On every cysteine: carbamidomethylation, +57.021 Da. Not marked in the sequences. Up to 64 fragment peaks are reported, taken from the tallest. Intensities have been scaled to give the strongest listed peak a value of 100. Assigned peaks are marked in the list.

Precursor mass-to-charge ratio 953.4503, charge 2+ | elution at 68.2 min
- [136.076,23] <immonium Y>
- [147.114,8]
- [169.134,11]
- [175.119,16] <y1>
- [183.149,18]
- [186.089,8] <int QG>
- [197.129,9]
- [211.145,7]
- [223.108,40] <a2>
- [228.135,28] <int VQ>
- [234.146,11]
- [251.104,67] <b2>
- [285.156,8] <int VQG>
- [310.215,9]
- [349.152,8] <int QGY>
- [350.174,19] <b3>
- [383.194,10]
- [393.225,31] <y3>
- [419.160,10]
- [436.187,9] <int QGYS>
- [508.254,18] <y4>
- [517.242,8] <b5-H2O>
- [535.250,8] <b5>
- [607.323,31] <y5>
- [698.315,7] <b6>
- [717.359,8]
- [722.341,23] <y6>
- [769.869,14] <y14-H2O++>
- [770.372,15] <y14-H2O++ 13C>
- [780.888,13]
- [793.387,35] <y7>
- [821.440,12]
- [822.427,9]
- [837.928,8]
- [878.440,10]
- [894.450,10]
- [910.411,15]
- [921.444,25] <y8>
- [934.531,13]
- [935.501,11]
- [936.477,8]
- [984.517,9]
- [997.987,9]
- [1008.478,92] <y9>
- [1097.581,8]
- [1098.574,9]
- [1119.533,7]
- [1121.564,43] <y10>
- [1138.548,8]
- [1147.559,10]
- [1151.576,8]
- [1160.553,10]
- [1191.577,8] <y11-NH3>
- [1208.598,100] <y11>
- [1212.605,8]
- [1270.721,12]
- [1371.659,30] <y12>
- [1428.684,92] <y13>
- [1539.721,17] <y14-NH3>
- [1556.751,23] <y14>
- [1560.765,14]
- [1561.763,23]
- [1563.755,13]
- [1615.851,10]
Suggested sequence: SYVQGYSLSQADVDAFR
Confidence: 90%
Mods: none
Chemical formula: C84H124N22O29
Calculated mass: 1904.8905 Da
Mass error: -2.3 ppm
Share of listed intensity explained: 70%
Protein's organism: Homo sapiens
Observed mass: 1904.886 Da

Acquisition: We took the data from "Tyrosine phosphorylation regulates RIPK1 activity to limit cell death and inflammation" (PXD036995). Sample: Homo sapiens. The study asks how tyrosine phosphorylation of RIPK1 regulates TNF-induced cell death and inflammation. For the proteomics part, Flag-tagged human RIPK1 was overexpressed in HEK293T cells and immunoprecipitated to identify associated proteins, including candidate kinases, by LC-MS/MS of excised gel bands. Digestion: trypsin. Run on Orbitrap Fusion, fragmented with HCD.